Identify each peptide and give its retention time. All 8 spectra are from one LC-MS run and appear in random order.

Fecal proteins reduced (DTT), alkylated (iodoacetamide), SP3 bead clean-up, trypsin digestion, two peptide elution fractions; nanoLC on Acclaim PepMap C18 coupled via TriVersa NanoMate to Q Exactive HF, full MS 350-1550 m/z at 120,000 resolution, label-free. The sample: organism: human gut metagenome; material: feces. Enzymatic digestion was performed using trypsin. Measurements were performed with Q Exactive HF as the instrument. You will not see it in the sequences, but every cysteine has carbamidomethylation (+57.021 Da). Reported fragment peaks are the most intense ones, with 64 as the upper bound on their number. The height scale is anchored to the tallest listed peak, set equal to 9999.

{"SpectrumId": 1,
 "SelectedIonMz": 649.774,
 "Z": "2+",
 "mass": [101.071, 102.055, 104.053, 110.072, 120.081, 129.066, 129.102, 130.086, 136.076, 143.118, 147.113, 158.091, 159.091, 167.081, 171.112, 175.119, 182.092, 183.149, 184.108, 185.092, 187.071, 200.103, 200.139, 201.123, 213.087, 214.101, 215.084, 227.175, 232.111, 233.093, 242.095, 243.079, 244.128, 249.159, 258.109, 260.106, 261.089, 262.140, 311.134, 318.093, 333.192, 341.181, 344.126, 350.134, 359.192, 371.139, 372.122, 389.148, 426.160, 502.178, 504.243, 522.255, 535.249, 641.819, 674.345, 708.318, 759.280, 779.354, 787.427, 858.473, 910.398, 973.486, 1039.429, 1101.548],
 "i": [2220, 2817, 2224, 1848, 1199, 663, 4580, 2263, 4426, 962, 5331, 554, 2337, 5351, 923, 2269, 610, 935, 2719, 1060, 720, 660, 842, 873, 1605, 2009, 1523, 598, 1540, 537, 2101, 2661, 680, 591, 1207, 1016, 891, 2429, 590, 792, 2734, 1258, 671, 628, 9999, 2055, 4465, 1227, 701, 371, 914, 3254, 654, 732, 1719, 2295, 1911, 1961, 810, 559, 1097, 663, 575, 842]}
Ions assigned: {"147.113": "y1 +K", "262.140": "y2 +D", "359.192": "y3 +P", "522.255": "y4 +Y", "708.318": "y6 +GE", "779.354": "y7 +A", "910.398": "y8 +M", "260.106": "b2 +QM", "389.148": "b3 +E", "129.102": "y1-H2O", "130.086": "y1-NH3", "244.128": "y2-H2O", "341.181": "y3-H2O", "504.243": "y4-H2O", "242.095": "b2-H2O", "243.079": "b2-NH3", "371.139": "b3-H2O", "372.122": "b3-NH3", "502.178": "b4-H2O", "759.280": "b7-H2O", "101.071": "a1", "232.111": "a2", "129.066": "internal AG", "185.092": "internal PD-CO", "187.071": "internal GE", "213.087": "internal PD", "233.093": "internal ME-CO", "258.109": "internal AGE", "261.089": "internal ME", "350.134": "internal GEY", "102.055": "Imm-E", "104.053": "Imm-M", "136.076": "Imm-Y"}
Proposed sequence: QMEMAGEYPDK (prob. 99%)
Elution time: 43.5 minutes

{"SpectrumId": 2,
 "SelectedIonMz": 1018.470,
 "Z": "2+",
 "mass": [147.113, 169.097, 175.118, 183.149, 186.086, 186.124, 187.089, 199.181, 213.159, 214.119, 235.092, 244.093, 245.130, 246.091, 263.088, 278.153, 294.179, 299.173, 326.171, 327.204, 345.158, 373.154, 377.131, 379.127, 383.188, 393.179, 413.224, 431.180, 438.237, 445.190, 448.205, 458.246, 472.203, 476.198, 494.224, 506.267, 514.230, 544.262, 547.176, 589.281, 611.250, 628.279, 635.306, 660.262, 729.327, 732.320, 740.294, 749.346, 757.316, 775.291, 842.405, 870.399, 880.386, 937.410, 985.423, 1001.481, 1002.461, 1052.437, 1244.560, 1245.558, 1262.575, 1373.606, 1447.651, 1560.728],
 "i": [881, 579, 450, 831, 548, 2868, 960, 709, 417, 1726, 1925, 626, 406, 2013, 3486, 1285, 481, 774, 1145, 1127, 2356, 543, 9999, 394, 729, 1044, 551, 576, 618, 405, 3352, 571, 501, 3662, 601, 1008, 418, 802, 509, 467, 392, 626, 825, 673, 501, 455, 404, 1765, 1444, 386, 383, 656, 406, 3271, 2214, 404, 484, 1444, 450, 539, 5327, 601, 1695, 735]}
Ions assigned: {"147.113": "y1 +K", "278.153": "y2 +M", "393.179": "y3 +D", "506.267": "y4 +L", "635.306": "y5 +E", "749.346": "y6 +N", "880.386": "y7 +M", "937.410": "y8 +G", "1052.437": "y9 +D", "1262.575": "y11 +PI", "1447.651": "y13 +GQ", "1560.728": "y14 +I", "263.088": "b2 +MM", "377.131": "b3 +N", "476.198": "b4 +V", "589.281": "b5 +I", "732.320": "y6-NH3", "1244.560": "y11-H2O", "1373.606": "y12-NH3", "235.092": "a2", "448.205": "a4", "186.086": "internal GQ", "186.124": "internal NV-CO", "213.159": "internal VI", "214.119": "internal NV", "244.093": "internal NE", "246.091": "internal MN", "299.173": "internal IGQ", "326.171": "internal PID", "327.204": "internal NVI", "345.158": "internal MNV", "472.203": "internal NELD", "514.230": "internal PIDGM", "628.279": "internal PIDGMN", "1245.558": "y11-H2O 13C"}
Proposed sequence: MMNVIGQPIDGMNELDMK (prob. 99%)
Elution time: 101.2 minutes

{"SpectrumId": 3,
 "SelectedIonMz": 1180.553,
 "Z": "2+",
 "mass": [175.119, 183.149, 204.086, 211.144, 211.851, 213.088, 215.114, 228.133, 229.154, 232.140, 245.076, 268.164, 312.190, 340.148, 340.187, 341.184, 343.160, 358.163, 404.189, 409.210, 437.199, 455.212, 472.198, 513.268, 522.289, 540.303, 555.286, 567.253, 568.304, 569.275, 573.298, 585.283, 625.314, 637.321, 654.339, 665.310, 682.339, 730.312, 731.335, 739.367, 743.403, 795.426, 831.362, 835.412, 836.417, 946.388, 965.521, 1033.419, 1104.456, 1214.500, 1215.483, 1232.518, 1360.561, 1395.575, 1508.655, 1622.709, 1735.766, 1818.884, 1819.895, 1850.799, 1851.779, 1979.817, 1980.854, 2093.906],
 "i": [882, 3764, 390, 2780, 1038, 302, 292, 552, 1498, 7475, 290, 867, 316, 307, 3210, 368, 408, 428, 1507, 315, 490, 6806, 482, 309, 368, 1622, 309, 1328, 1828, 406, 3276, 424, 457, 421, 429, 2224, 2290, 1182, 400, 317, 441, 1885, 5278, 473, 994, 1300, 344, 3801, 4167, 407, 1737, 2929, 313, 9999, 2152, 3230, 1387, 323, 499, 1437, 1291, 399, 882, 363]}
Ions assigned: {"175.119": "y1 +R", "232.140": "y2 +G", "404.189": "y4 +GD", "567.253": "y5 +Y", "730.312": "y6 +Y", "831.362": "y7 +T", "946.388": "y8 +D", "1033.419": "y9 +S", "1104.456": "y10 +A", "1232.518": "y11 +Q", "1395.575": "y12 +Y", "1508.655": "y13 +I", "1622.709": "y14 +N", "1735.766": "y15 +L", "1850.799": "y16 +D", "268.164": "b3 +GIP", "625.314": "b6 +LED", "965.521": "b9 +LNI", "215.114": "y2-NH3", "1214.500": "y11-H2O", "1215.483": "y11-NH3", "835.412": "b8-NH3", "183.149": "internal IP-CO", "211.144": "internal IP", "228.133": "internal LN", "245.076": "internal ED", "340.148": "internal LED-H2O", "340.187": "internal PLE", "343.160": "internal DLN", "358.163": "internal LED", "455.212": "internal PLED", "682.339": "internal PLEDLN"}
Proposed sequence: GIPLEDLNIYQASDTYYGDGR (prob. 99%)
Elution time: 104.8 minutes

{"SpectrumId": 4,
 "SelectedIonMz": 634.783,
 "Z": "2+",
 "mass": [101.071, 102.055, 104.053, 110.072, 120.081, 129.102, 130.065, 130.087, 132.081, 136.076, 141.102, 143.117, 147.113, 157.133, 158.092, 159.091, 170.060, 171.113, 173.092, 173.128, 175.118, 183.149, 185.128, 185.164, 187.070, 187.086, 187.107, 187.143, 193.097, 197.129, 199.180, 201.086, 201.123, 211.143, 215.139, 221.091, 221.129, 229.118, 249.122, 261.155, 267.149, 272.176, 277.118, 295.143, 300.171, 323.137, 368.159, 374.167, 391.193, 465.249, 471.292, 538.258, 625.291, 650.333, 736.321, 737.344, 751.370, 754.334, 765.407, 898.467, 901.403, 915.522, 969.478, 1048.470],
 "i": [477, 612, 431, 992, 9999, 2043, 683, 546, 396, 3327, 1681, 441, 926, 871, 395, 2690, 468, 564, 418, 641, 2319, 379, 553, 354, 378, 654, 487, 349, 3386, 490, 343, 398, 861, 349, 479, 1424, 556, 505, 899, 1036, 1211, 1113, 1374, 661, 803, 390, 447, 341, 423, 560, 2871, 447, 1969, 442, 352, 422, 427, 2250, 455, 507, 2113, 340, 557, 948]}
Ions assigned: {"175.118": "y1 +R", "391.193": "y3 +SE", "538.258": "y4 +F", "625.291": "y5 +S", "754.334": "y6 +E", "901.403": "y7 +F", "1048.470": "y8 +F", "221.091": "b2 +GY", "368.159": "b3 +F", "158.092": "y1-NH3", "374.167": "y3-NH3", "736.321": "y6-H2O", "193.097": "a2", "249.122": "internal FE-CO", "267.149": "internal FF-CO", "277.118": "internal FE", "295.143": "internal FF", "102.055": "Imm-E", "120.081": "Imm-F", "136.076": "Imm-Y"}
Proposed sequence: GYFFESFSER (prob. 99%)
Elution time: 89.3 minutes

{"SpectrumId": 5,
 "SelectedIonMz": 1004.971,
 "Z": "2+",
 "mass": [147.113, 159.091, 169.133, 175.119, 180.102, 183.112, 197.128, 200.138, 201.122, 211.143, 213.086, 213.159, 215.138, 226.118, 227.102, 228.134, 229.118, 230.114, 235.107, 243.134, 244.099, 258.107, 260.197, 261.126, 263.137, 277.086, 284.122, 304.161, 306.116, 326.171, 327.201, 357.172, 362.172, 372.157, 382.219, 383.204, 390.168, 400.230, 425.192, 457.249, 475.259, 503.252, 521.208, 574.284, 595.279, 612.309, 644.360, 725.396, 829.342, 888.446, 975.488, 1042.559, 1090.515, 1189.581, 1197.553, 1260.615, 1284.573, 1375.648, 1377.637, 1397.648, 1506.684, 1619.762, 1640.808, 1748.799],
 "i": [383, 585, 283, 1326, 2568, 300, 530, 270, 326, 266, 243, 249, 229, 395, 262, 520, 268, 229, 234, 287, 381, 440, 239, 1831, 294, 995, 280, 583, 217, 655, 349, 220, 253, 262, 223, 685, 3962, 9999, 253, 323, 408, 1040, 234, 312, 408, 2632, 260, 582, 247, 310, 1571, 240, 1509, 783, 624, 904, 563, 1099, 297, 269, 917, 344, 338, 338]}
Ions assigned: {"175.119": "y1 +R", "400.230": "y3 +PQ", "612.309": "y5 +PD", "725.396": "y6 +I", "888.446": "y7 +Y", "975.488": "y8 +S", "1090.515": "y9 +D", "1189.581": "y10 +V", "1260.615": "y11 +A", "1375.648": "y12 +D", "1506.684": "y13 +M", "1619.762": "y14 +L", "1748.799": "y15 +E", "261.126": "b2 +IM(+15.99)", "390.168": "b3 +E", "503.252": "b4 +L", "382.219": "y3-H2O", "383.204": "y3-NH3", "595.279": "y5-NH3", "197.128": "b2-CH4SO", "326.171": "b3-CH4SO", "372.157": "b3-H2O", "362.172": "a3", "475.259": "a4", "211.143": "internal IP", "213.086": "internal PD", "215.138": "internal EL-CO", "226.118": "internal PQ", "243.134": "internal EL", "277.086": "internal M(+15.99)E", "521.208": "internal M(+15.99)ELM"}
Proposed sequence: IM(+15.99)ELMDAVDSYIPDPQR (prob. 99%)
Elution time: 106.1 minutes

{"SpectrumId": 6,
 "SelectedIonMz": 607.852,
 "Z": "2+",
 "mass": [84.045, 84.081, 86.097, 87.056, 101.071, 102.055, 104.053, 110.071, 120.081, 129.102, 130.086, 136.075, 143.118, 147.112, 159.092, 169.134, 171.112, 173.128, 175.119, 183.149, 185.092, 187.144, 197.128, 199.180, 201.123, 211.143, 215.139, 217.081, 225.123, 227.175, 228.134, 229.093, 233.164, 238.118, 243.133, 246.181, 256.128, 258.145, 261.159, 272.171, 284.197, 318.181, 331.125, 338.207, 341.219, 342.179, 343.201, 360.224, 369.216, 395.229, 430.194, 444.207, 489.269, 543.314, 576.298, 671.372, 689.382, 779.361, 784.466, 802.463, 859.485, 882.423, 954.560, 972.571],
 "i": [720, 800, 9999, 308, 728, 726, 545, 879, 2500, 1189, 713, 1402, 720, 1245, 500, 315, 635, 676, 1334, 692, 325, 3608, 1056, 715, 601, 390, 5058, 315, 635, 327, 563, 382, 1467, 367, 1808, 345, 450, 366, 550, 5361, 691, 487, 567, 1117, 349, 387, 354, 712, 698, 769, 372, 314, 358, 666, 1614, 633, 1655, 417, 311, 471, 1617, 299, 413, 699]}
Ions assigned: {"147.112": "y1 +K", "246.181": "y2 +V", "360.224": "y3 +N", "489.269": "y4 +E", "576.298": "y5 +S", "689.382": "y6 +L", "802.463": "y7 +L", "859.485": "y8 +G", "972.571": "y9 +L", "243.133": "b2 +EL", "129.102": "y1-H2O", "130.086": "y1-NH3", "671.372": "y6-H2O", "954.560": "y9-H2O", "225.123": "b2-H2O", "338.207": "b3-H2O", "395.229": "b4-H2O", "102.055": "a1", "215.139": "a2", "143.118": "internal LG-CO", "171.112": "internal LG", "173.128": "internal LS-CO", "199.180": "internal LL-CO", "201.123": "internal LS", "217.081": "internal SE", "227.175": "internal LL", "284.197": "internal LLG", "331.125": "internal SEN", "430.194": "internal SENV", "444.207": "internal LSEN", "84.045": "Imm-E-H2O", "84.081": "Imm-K-NH3", "86.097": "Imm-L/I", "87.056": "Imm-N"}
Proposed sequence: ELLGLLSENVK (prob. 99%)
Elution time: 93.0 minutes

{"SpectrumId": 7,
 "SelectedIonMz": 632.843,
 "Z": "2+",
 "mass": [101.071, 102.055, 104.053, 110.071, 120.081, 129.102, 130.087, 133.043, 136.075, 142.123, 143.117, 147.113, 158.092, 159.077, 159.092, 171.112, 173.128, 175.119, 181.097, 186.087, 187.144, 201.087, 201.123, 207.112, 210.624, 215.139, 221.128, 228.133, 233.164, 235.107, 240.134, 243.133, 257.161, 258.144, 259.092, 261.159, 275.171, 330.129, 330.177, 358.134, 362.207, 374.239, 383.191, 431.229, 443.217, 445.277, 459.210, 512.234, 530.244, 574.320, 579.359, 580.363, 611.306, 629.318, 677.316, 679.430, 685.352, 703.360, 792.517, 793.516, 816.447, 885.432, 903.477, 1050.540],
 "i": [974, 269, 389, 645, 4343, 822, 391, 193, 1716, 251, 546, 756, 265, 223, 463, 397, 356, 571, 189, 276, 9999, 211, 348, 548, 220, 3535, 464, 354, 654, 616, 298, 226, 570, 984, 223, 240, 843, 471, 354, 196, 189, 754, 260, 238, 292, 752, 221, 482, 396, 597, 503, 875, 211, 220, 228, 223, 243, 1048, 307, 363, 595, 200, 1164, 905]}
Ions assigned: {"147.113": "y1 +K", "275.171": "y2 +Q", "374.239": "y3 +V", "445.277": "y4 +A", "574.320": "y5 +E", "703.360": "y6 +E", "816.447": "y7 +I", "903.477": "y8 +S", "1050.540": "y9 +F", "215.139": "b2 +TL", "362.207": "b3 +F", "129.102": "y1-H2O", "130.087": "y1-NH3", "257.161": "y2-H2O", "258.144": "y2-NH3", "685.352": "y6-H2O", "431.229": "b4-H2O", "187.144": "a2", "143.117": "internal AV-CO", "171.112": "internal AV", "173.128": "internal SI-CO", "201.087": "internal EA", "201.123": "internal SI", "207.112": "internal FS-CO", "228.133": "internal VQ", "233.164": "internal LF-CO", "235.107": "internal FS", "243.133": "internal IE", "259.092": "internal EE", "261.159": "internal LF", "330.129": "internal EEA", "459.210": "internal SIEE", "101.071": "Imm-Q", "102.055": "Imm-E", "120.081": "Imm-F"}
Proposed sequence: TLFSIEEAVQK (prob. 99%)
Elution time: 84.3 minutes

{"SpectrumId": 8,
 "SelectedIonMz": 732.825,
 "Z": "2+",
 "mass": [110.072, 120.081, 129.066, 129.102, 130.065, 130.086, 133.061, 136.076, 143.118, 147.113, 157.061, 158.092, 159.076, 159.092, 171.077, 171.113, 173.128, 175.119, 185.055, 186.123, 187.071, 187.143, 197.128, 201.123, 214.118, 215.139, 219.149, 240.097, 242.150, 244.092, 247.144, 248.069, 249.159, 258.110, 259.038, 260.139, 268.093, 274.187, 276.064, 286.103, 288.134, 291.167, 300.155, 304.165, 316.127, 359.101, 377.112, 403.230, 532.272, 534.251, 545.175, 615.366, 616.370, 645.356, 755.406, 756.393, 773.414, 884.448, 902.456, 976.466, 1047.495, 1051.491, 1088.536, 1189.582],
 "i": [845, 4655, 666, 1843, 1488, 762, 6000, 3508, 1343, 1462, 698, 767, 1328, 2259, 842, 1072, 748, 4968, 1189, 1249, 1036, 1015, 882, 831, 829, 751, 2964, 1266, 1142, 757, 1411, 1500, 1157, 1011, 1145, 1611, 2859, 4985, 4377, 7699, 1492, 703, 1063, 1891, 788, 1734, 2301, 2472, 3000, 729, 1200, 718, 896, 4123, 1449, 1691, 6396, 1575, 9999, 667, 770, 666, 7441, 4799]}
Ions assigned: {"175.119": "y1 +R", "274.187": "y2 +V", "403.230": "y3 +E", "532.272": "y4 +E", "645.356": "y5 +L", "773.414": "y6 +Q", "902.456": "y7 +E", "1088.536": "y8 +W", "1189.582": "y9 +T", "276.064": "b2 +DC", "377.112": "b3 +T", "158.092": "y1-NH3", "755.406": "y6-H2O", "756.393": "y6-NH3", "884.448": "y7-H2O", "359.101": "b3-H2O", "545.175": "b4-H2O", "248.069": "a2", "240.097": "internal EQ-H2O", "242.150": "internal QL", "258.110": "internal EQ", "260.139": "internal TW-CO", "288.134": "internal TW", "316.127": "internal WE", "159.092": "Imm-W"}
Proposed sequence: DCTWEQLEEVR (prob. 99%)
Elution time: 78.8 minutes